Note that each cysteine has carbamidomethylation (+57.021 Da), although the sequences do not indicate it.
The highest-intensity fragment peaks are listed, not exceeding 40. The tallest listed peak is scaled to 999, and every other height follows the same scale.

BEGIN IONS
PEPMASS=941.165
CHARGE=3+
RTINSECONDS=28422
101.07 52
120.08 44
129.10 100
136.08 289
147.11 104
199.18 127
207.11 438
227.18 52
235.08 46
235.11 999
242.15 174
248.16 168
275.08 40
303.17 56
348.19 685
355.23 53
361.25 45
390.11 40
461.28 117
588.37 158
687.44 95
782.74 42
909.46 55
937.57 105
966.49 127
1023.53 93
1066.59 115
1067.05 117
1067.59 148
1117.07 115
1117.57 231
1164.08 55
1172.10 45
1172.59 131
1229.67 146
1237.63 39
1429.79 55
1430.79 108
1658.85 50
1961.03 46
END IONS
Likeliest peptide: AYLLQTSINCDLSLYEHLVNLLTK
Certainty: 99%
Modifications: only the fixed ones
Molecular formula: C127H205N31O39S
Calculated monoisotopic mass: 2820.4732 Da
Matched intensity: 84%
Protein match: Radial spoke head protein 6 homolog A (RSPH6A, Q9H0K4)
Residues: 204-227
Neutral mass: 2820.473 Da
Peaks accounted for:
* 235.11 = b2
* 348.19 = b3
* 207.11 = a2
* 136.08 = Y immonium
* 1117.57 = b19++
* 242.15 = internal LQ
* 248.16 = y2
* 588.37 = y5
* 1229.67 = y10
* 1172.59 = y20-NH3++
* 199.18 = internal LL-CO
* 966.49 = y16++
* 461.28 = b4
* 1117.07 = y19++
* 937.57 = y8
* 147.11 = y1
* 129.10 = y1-H2O
* 687.44 = y6
* 909.46 = y15++
* 1429.79 = y12
* 355.23 = internal LLQ
* 101.07 = Q immonium
* 227.18 = internal LL
* 1172.10 = y20-H2O++
* 361.25 = y3
* 275.08 = internal NC
* 390.11 = internal NCD
* 1237.63 = y21++

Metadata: Origin (species): Homo sapiens. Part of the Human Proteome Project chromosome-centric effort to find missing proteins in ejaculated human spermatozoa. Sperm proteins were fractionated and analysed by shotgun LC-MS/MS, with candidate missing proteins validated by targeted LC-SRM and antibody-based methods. Experimental condition: material: ejaculated spermatozoa. Proteins were digested with trypsin. Fragmentation was done with HCD.